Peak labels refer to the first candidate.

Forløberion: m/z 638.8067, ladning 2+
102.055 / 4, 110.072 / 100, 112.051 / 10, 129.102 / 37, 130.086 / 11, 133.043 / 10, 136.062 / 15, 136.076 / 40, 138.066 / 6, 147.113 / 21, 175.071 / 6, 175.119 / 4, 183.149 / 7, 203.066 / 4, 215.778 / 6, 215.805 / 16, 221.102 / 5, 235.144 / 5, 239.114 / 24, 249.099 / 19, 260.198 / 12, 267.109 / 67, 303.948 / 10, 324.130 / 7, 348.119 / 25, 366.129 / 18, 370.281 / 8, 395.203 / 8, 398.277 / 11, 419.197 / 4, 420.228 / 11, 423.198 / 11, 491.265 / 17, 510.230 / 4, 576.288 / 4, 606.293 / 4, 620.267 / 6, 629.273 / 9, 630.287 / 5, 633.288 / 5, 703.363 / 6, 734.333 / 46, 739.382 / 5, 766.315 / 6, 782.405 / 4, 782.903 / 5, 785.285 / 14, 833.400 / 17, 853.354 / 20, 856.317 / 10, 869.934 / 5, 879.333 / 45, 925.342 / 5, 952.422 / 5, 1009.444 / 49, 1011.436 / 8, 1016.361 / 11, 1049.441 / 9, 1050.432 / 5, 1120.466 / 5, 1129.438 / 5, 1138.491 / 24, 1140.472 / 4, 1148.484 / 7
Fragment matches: 102.055 Imm-E, 129.102 y1-H2O, 130.086 y1-NH3, 133.043 Imm-C(cam), 147.113 y1, 370.281 a4, 398.277 b4, 630.287 p-NH3++, 879.333 y7, 1049.441 y9
ID: KVAVPGEC(cam)C(cam)EK
Confidence: probable, 90%
Molecular formula: C52H89N15O18S2
Monoisotopic mass: 1275.5951 Da
Error: +2.9 ppm
Cleavages seen: 3 of 10
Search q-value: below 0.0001
Order taken from the database: K1-V2, A3-V4, P5-E10
Probably co-isolated: HEGVSC(cam)DAC(cam)LK [z=2] - 260.198 y2, 267.109 b2, 324.130 b3, 420.228 y3, 423.198 b4, 491.265 y4, 510.230 b5, 606.293 y5, 785.285 b7, 853.354 y7, 952.422 y8, 1009.444 y9, 1016.361 b9, 1129.438 b10, 1138.491 y10

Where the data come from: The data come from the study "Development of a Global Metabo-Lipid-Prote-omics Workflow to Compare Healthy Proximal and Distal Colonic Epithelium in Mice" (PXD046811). In terms of species, the sample is from Mus musculus. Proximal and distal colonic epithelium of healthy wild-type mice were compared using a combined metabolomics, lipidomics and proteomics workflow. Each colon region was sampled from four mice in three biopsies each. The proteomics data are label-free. Conditions of this sample: genotype: wild type; health: healthy. Digested with trypsin. Spectra were recorded on Q Exactive HF-X using HCD fragmentation.